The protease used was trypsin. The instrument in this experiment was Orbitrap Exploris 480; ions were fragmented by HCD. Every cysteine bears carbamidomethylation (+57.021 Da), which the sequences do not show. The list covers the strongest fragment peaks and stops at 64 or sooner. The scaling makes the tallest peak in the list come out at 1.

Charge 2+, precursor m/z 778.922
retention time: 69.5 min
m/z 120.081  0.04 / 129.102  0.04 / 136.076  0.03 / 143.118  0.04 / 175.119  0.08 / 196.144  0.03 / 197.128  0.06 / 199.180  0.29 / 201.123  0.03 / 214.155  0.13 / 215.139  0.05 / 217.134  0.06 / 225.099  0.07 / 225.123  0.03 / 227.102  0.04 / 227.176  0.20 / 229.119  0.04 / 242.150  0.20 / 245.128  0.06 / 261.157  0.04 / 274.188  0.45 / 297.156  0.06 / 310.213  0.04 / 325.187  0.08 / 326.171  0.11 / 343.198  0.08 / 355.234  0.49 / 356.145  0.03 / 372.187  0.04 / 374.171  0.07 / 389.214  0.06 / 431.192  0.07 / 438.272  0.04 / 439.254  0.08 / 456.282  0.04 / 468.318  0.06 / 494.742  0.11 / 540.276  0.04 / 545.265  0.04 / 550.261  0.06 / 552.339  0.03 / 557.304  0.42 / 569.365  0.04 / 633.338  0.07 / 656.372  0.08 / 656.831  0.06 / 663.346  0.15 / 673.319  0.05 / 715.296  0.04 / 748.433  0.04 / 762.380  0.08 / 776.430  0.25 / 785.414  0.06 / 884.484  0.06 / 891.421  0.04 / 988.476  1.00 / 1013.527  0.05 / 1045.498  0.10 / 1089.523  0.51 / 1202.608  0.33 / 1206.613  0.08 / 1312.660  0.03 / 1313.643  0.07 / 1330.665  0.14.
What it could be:
#1 IIQITPEEMLDVR (confidence 99%)
Modified residues: none
Molecular formula: C68H117N17O22S
Monoisotopic mass: 1555.8280 Da
Intensity explained: 69%
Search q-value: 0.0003
Measured neutral mass: 1555.829 Da
Ion assignments:
988.476 y8
1089.523 y9
355.234 b3
274.188 y2
1202.608 y10
199.180 a2
242.150 IQ internal
227.176 b2
1330.665 y11
214.155 IQ-CO internal
494.742 y8++
325.187 QIT-H2O internal
175.119 y1
762.380 y6
343.198 QIT internal
374.171 EML internal
1313.643 y11-NH3
633.338 y5
656.831 y11-H2O++
389.214 y3
468.318 b4
197.128 IT-H2O internal
215.139 IT internal
891.421 y7
715.296 PEEMLD internal
229.119 LD internal
372.187 y3-NH3
569.365 b5
456.282 IQIT internal
227.102 PE internal
545.265 y9++
1312.660 y11-H2O
201.123 LD-CO internal
552.339 b5-NH3
356.145 PEE internal